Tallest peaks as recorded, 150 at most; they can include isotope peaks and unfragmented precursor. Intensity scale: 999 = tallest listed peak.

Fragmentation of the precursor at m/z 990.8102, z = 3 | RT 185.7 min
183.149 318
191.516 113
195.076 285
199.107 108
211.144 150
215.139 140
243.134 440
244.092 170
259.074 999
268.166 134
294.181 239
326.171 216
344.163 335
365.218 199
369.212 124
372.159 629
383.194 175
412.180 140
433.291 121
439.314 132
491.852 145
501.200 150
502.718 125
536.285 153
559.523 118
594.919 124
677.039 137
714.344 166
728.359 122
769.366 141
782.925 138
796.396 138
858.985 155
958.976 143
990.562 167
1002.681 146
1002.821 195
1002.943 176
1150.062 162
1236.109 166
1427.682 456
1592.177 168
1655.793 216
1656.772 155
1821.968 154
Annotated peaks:
- 294.181: y2 +FK
- 365.218: y3 +A
- 728.359: y6 +AYE
- 1427.682: y12
- 714.344: y12 2+
- 1655.793: y14 +LD
- 259.074: b2 +[Gln->pyro-Glu]-QM[Oxidation]
- 372.159: b3 +L
- 501.200: b4 +E
- 195.076: b2-CH4SO
- 344.163: a3
- 268.166: GPI internal
- 326.171: PID internal
- 369.212: TGPI internal
- 383.194: GPID internal
Assignment: [Gln->pyro-Glu]-QM[Oxidation]LEATGPIDLFLDGEERLDAYEAFK, probability 90%
Modifications: cyclisation to pyroglutamate on the N-terminus and oxidation on M2 | Formula: C133H200N30O45S | Calculated monoisotopic mass: 2969.4005 Da | Precursor error: +2.8 ppm | Precursor neutral mass: 2969.409 Da | Order not shown by the fragments: Q1-M2, A5-F12, L13-D14, G15-D20, A21-E23, F25-K26

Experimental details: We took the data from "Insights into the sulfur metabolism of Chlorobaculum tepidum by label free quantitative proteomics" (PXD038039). The specimen is from Chlorobaculum tepidum TLS. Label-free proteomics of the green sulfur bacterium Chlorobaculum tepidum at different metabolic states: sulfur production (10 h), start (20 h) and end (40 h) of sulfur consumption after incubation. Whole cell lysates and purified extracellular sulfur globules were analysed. Sample conditions: material: whole cell lysate; time: 20 hours post incubation. The proteins underwent trypsin digestion. Fragment ions were generated by HCD.